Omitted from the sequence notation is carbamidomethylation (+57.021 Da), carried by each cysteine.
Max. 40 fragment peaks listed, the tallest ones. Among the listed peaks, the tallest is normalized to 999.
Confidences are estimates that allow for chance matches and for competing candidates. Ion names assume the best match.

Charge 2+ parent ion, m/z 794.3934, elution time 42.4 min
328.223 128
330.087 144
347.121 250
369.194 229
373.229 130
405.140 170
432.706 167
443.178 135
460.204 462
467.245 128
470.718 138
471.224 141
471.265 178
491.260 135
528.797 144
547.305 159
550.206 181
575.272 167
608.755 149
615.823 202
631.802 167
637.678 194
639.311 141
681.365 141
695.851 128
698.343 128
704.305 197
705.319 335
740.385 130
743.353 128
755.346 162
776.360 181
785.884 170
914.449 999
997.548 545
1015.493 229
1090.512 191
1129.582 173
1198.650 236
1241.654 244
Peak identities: y6 = 704.305, y8 +PL = 914.449, y9 +T = 1015.493, y11 +IL = 1241.654, b2 +WC = 347.121, b3 +I = 460.204, precursor-NH3 2+ = 785.884, internal ILT = 328.223
Best hit: WCILTPLPDTDEK
Confidence: fairly high
Alternative assignments: -
Precursor error: +4.5 ppm
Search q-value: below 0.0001
Organism: Brucella abortus
Order taken from the database: W1-C2, P6-L7, P8-K13

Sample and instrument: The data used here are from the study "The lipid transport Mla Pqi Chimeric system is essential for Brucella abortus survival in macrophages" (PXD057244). This sample is of Brucella abortus origin. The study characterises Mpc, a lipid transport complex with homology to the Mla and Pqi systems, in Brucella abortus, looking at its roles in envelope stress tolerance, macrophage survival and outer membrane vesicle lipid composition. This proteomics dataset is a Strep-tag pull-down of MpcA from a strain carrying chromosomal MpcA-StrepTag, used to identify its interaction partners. Cells lysed with DDM buffer and sonicated; avidin blocking; MpcA-StrepTag affinity purification on MagStrep XT beads; FASP tryptic digestion; LC-MS/MS on a timsTOF Pro. Experimental condition: material: cell lysate; extract: Strep-tag affinity pull-down of MpcA (MagStrep XT beads). The peptides come from proteins digested with trypsin. Spectra were acquired on timsTOF Pro.